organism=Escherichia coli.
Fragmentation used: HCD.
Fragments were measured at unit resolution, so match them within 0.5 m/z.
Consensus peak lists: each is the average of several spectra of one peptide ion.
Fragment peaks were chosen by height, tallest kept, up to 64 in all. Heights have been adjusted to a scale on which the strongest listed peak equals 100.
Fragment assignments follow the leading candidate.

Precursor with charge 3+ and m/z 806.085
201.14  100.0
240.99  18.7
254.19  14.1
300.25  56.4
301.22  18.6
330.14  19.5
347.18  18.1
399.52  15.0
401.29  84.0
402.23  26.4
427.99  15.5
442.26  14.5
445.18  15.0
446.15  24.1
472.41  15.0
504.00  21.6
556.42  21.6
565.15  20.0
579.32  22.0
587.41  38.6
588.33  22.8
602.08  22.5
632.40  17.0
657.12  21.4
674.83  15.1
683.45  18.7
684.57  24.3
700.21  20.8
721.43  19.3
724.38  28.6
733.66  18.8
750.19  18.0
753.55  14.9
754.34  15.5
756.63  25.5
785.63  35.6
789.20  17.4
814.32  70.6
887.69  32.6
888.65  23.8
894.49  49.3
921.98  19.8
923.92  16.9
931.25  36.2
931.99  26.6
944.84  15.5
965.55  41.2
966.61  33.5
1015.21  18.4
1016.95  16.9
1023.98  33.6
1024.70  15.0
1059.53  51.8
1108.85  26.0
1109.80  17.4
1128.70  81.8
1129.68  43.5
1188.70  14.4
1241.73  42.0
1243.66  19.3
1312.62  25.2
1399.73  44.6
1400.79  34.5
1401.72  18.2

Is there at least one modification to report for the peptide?
No, none to report.

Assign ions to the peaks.
201.14 b2 | 300.25 b3 | 401.29 y3 | 402.23 y3 isotope | 556.42 b6 | 579.32 b13-H2O^2+ | 587.41 y4 | 657.12 y11^2+ | 724.38 y5 | 785.63 y14^2+ | 814.32 y15^2+ | 887.69 y16^2+ | 894.49 y7 | 921.98 y17-H2O^2+ | 931.25 y17^2+ | 965.55 y8 | 1023.98 y19^2+ | 1108.85 y21^2+ | 1128.70 y9 | 1129.68 y9 isotope | 1241.73 y10 | 1312.62 y11 | 1399.73 y12 | 1400.79 y12 isotope

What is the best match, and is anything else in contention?
TVVAGQSFGGLSALYAGLHWPER
P(correct): 0.99

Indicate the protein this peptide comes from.
Iron(III) enterobactin esterase (fes, P13039), residues 275 to 297.

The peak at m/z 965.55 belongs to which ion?
At m/z 965.55 the ion is y8, which denotes the last 8 residues (AGLHWPER), charge 1+.